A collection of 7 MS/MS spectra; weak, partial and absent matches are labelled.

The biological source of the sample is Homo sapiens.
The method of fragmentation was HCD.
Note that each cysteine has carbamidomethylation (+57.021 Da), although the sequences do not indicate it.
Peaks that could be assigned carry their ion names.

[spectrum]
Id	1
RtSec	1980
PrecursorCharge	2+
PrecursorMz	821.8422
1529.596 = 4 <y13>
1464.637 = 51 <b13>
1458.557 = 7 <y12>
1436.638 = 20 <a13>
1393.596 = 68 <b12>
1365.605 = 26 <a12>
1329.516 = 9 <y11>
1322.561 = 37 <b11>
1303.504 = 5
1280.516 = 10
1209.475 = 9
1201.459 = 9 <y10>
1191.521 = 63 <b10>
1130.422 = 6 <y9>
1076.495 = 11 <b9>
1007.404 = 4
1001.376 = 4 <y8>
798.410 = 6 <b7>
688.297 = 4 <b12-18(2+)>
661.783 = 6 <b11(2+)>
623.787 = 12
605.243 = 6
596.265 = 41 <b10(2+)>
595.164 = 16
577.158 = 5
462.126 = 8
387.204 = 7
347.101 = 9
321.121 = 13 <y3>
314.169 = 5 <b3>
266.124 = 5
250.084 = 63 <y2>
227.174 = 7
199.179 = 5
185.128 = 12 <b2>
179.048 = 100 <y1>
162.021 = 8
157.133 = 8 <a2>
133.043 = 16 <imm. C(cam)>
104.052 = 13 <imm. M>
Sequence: LAEQAERYDDMAAC (99%)

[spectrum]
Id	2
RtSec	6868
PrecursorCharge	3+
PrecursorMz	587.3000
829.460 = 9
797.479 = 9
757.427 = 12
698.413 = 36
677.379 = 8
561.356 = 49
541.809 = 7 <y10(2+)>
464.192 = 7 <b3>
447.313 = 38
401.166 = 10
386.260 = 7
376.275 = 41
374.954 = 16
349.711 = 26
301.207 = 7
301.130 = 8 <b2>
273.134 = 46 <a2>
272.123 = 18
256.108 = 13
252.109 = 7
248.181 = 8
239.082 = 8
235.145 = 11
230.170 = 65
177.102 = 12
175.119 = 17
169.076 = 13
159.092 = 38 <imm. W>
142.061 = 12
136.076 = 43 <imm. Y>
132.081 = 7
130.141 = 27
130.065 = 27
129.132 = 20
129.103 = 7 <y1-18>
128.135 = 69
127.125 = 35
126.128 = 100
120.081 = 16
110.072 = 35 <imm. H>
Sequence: NWYVDGVEVHNAKTK (60%)

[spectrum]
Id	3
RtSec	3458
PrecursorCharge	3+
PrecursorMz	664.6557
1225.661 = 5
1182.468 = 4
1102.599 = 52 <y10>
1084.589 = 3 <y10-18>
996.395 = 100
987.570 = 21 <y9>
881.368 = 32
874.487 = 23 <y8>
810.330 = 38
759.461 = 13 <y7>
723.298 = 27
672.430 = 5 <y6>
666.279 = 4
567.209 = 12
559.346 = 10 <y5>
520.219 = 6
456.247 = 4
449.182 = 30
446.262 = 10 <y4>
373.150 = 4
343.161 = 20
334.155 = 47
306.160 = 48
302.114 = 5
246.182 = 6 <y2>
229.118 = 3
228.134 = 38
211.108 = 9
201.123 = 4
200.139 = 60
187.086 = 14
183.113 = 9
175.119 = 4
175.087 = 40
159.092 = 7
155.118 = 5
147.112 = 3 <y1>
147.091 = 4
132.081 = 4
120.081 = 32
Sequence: [Carbamyl]-M[Oxidation]DNNRSLDLDSIIAEVK (90%)

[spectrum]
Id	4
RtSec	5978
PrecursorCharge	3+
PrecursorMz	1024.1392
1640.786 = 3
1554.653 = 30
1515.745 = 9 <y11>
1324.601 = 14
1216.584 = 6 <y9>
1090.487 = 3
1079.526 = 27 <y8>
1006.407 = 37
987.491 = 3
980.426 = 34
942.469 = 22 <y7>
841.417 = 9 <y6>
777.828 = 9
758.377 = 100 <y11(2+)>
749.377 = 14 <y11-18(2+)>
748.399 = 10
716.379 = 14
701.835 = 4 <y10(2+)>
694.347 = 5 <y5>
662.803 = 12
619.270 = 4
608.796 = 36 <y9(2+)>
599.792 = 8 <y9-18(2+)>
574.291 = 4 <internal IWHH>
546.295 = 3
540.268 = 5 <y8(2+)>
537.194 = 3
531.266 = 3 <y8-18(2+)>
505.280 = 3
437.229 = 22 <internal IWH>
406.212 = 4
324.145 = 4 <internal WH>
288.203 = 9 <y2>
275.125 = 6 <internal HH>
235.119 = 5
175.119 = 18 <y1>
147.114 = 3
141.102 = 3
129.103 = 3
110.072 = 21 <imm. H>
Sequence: EHGIVTNWDDMEKIWHHTFYNELR (90%)

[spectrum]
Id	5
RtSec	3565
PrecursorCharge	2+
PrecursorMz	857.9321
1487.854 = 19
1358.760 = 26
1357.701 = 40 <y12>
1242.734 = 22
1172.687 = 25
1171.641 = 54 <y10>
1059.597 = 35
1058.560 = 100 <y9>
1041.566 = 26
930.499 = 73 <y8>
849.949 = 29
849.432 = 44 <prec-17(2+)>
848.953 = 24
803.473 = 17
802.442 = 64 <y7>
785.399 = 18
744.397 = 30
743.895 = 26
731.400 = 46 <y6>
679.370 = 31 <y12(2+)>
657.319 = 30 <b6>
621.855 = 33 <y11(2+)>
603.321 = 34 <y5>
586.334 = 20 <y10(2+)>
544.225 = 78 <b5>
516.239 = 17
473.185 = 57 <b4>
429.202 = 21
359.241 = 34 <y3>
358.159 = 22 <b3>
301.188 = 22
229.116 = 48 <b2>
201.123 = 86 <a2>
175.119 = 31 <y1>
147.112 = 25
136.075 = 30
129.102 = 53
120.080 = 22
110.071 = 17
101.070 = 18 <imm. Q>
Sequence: DLEDALQQAKEDLAR (99%)

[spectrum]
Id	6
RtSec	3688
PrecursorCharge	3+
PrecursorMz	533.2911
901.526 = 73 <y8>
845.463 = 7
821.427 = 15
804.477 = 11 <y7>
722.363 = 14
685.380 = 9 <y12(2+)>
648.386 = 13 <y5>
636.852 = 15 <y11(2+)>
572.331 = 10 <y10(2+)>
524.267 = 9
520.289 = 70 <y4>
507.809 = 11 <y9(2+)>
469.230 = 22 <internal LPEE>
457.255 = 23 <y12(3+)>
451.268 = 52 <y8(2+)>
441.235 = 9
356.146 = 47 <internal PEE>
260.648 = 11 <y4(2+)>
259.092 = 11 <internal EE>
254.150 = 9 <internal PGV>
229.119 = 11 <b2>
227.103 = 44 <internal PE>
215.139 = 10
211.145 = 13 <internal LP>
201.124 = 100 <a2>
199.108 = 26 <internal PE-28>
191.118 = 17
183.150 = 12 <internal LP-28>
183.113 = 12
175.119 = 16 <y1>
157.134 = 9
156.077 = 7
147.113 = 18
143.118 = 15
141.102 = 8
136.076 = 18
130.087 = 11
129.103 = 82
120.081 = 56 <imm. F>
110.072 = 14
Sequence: DLPEELPGVKPFTR (99%)

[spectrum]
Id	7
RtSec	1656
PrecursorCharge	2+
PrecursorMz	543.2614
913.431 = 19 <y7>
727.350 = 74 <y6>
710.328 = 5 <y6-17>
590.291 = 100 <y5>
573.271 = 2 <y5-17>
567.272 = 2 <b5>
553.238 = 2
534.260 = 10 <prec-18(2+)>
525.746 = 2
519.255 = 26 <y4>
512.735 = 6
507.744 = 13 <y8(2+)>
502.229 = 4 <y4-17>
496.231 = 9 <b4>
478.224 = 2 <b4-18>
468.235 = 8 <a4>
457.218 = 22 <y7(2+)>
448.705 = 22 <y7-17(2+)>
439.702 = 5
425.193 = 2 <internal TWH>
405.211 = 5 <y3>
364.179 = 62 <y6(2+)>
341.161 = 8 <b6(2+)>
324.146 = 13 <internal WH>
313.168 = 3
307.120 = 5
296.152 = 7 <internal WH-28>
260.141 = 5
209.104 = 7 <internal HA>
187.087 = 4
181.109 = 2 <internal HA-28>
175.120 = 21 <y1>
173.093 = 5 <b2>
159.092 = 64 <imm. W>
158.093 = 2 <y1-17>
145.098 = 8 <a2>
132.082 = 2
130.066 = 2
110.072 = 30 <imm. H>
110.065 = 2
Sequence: ATWHANTER (99%)